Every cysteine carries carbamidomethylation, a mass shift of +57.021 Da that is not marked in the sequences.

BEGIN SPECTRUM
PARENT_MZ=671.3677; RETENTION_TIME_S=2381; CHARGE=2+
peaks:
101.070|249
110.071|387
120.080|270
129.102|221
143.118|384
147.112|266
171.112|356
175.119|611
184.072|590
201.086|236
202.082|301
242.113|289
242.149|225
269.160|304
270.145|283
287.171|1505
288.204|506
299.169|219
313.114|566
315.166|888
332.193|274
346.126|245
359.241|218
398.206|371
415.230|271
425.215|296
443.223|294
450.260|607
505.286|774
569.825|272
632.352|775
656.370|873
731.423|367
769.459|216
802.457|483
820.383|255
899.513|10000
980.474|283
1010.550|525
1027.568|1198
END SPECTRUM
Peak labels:
ion	m/z
y1+	175.119
y2+	288.204
y3+	359.241
y5+	632.352
y6+	731.423
y7+	802.457
y8+	899.513
y8++	450.260
y9+	1027.568
b3+	202.082
b4+	315.166
b5+	443.223
y9-NH3+	1010.550
b3-H2O+	184.072
b5-H2O+	425.215
a4+	287.171
a5+	415.230
internal GL-CO	143.118
internal GL	171.112
internal LQ	242.149
internal GLQ	299.169
imm(Q)	101.070
Proposed peptide: GSGLQPAVCLAIR, very strong
PTMs: only the fixed ones
Molecular formula: C57H100N18O17S
Intensity explained: 77%
Measured neutral mass: 1340.721 Da
Residues whose order the peaks leave open: G1-G3, C9-L10

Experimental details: Conditions of this sample: run type: standard. Fragmentation type: HCD. Sample: chemically synthesised peptides.